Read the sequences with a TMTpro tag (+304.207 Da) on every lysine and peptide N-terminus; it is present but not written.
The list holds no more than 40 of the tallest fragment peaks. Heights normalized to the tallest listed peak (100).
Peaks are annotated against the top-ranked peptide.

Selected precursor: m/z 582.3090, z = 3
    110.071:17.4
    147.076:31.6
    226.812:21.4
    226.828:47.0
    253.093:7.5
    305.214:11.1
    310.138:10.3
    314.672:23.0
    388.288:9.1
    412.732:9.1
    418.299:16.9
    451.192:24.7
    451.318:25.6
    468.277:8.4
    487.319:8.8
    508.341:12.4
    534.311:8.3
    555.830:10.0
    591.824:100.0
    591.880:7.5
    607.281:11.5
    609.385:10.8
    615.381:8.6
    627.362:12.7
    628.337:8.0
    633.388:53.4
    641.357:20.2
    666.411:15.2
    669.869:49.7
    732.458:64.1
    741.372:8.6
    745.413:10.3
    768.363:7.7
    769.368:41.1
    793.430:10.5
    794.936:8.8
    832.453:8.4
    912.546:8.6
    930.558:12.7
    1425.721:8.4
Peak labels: {"y1 +Q": 147.08, "y2 +Y": 310.14, "b1 +I": 418.30, "b3 +SQ": 633.39, "b4 +V": 732.46, "b6 +PT": 930.56, "b7²⁺ +H": 534.31, "b8²⁺ +D": 591.82, "b9²⁺ +V": 641.36, "b10²⁺ +G": 669.87, "b2-H2O": 487.32, "b3-H2O": 615.38, "b6-H2O": 912.55, "int HD": 253.09, "int PTHD": 451.19, "int PTHDVG": 607.28, "H immonium": 110.07, "tag ion": 305.21}
Suggested sequence: ISQVPTHDVGPYQ
Est. probability: 99%
Precursor error: -3.7 ppm
Intensity explained: 59%
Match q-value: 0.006
Measured neutral mass: 1743.905 Da
Order not shown by the fragments: S2-Q3, P5-T6

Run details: Protease: trypsin. These spectra were measured on Orbitrap Fusion Lumos.